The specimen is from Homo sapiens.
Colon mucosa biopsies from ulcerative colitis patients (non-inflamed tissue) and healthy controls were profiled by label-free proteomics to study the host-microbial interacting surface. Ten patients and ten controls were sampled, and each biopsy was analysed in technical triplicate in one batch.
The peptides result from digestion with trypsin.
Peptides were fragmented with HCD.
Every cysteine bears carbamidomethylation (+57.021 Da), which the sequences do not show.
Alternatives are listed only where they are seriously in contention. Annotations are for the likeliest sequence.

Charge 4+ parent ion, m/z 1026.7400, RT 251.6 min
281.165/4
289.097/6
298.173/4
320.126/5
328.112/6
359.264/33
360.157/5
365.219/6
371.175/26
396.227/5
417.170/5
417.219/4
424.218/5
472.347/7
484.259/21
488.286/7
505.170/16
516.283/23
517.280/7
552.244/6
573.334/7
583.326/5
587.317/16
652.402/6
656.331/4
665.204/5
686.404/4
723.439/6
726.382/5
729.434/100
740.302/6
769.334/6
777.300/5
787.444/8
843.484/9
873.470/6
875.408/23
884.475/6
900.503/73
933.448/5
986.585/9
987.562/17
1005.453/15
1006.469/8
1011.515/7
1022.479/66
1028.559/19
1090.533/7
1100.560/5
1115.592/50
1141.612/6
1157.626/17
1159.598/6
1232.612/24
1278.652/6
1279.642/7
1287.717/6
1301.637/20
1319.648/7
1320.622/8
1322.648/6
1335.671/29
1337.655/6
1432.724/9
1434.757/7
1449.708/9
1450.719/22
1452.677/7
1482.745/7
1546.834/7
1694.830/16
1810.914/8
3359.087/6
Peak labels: {"y3": 359.264, "y4": 472.347, "y6": 729.434, "y6²⁺": 365.219, "y7": 843.484, "y8": 900.503, "y9": 1028.559, "y10": 1115.592, "y11": 1278.652, "y12": 1335.671, "y13": 1482.745, "y15": 1694.830, "b4": 417.219, "b5": 516.283, "b6": 587.317, "b8": 875.408, "b9": 1022.479, "b11": 1232.612, "b12": 1319.648, "b13": 1432.724, "y9-NH3": 1011.515, "b9-NH3": 1005.453, "b12-H2O": 1301.637, "a5": 488.286, "internal-CQ": 289.097, "internal-DFG": 320.126, "internal-DPD": 328.112, "internal-PDF": 360.157, "internal-PCI": 371.175, "internal-PCIL": 484.259, "internal-PCILV": 583.326, "internal-PISLLQ": 652.402}
Interpretation: GPVYVACQFPISLLQACSGMNDPDFGYSQGNPCILVK picked at isotope +1
How sure: 0.90
Molecular formula: C181H276N46O55S4 | Share of listed intensity explained: 69% | Bonds covered: 19 of 36